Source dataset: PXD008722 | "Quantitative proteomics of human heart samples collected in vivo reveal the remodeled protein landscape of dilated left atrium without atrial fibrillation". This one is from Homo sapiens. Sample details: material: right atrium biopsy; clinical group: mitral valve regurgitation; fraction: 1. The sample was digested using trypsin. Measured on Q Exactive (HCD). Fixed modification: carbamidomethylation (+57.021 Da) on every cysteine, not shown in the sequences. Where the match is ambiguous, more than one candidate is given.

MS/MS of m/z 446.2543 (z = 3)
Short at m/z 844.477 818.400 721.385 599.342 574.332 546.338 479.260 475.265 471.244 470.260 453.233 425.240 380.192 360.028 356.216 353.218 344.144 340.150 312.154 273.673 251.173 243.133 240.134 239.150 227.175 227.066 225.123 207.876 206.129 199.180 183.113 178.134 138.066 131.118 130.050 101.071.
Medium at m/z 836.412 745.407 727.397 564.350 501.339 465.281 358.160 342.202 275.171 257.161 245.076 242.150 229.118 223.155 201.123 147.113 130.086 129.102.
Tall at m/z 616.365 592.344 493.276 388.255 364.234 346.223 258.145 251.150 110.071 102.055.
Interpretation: HLLEVEDLLQK
P(correct): 99%
Next best: n/a
Calculated mass: 1335.7398 Da; Explained intensity: 91%; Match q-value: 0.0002; Protein: Spectrin beta chain, erythrocytic (SPTB, P11277); Protein positions: 559-569; Species: Homo sapiens; Measured neutral mass: 1335.741 Da
Ions assigned:
147.113  y1
275.171  y2
388.255  y3
501.339  y4
251.173  y4^2
616.365  y5
745.407  y6
844.477  y7
251.150  b2
364.234  b3
493.276  b4
592.344  b5
721.385  b6
836.412  b7
129.102  y1-H2O
130.086  y1-NH3
257.161  y2-H2O
258.145  y2-NH3
599.342  y5-NH3
727.397  y6-H2O
346.223  b3-H2O
475.265  b4-H2O
574.332  b5-H2O
818.400  b7-H2O
223.155  a2
465.281  a4
564.350  a5
199.180  internal LL-CO
201.123  internal EV-CO
225.123  internal LE-H2O
227.066  internal ED-H2O
227.175  internal LL
229.118  internal EV
242.150  internal LQ
243.133  internal LE
245.076  internal ED
340.150  internal EVE-H2O
342.202  internal LEV
344.144  internal VED
356.216  internal LLE
358.160  internal EVE
470.260  internal DLLQ
471.244  internal LEVE
101.071  immonium Q
102.055  immonium E
110.071  immonium H